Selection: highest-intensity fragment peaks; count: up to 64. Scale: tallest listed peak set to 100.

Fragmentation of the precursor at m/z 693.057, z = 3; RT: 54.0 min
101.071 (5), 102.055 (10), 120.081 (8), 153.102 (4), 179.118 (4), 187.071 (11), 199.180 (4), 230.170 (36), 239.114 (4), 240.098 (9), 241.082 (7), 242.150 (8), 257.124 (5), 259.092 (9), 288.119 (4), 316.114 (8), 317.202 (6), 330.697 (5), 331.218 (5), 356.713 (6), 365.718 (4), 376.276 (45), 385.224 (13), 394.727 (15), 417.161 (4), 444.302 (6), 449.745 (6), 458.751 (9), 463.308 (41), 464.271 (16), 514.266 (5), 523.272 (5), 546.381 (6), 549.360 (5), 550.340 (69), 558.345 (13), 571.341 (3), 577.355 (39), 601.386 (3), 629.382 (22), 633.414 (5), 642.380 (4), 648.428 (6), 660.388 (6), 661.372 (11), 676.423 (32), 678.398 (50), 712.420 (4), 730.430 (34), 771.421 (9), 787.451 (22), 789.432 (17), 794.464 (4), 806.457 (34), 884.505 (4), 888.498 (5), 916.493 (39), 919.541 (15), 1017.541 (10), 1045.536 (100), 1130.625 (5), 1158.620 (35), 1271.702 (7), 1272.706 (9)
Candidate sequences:
- (tmt)-TLNATGEEIIQQSSK(tmt), very high, 99%
Modifications: a TMT 6/10/11-plex tag on the N-terminus and a TMT 6/10/11-plex tag on K15; Calculated mass: 2076.1468 Da; Matched intensity: 77%; Cleavages seen: 14 of 14; Precursor neutral mass: 2076.149 Da
Annotated peaks: 1045.536: b8, 550.340: y3, 678.398: y4, 376.276: y1, 463.308: y2, 916.493: b7, 230.170: tag ion, 1158.620: b9, 730.430: b5, 806.457: y5, 787.451: b6, 629.382: b4, 789.432: y5-NH3, 394.727: y5-H2O^2, 919.541: y6, 558.345: b3, 187.071: int GE, 661.372: y4-NH3, 1017.541: a8, 102.055: imm E, 1272.706: y9-H2O, 259.092: int EE, 316.114: int GEE, 242.150: int IQ, 1271.702: b10, 241.082: int EE-H2O, 660.388: y4-H2O, 444.302: b2, 331.218: b1, 1130.625: a9, 330.697: y4-H2O^2, 888.498: a7, 101.071: imm Q, 257.124: int QQ, 288.119: int TGE, 712.420: b5-H2O, 417.161: int TGEE, 601.386: a4

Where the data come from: Origin (species): Mus musculus. Experimental condition: strain: C57BL/6J; material: quadriceps muscle; extract: TiO2 phosphopeptide enrichment (acetyl-lysine flow-through); sex: male; mixed groups: young, aged, aged + Corylin, pooled reference. The proteins underwent trypsin digestion. The measurements were made on Orbitrap Fusion Lumos.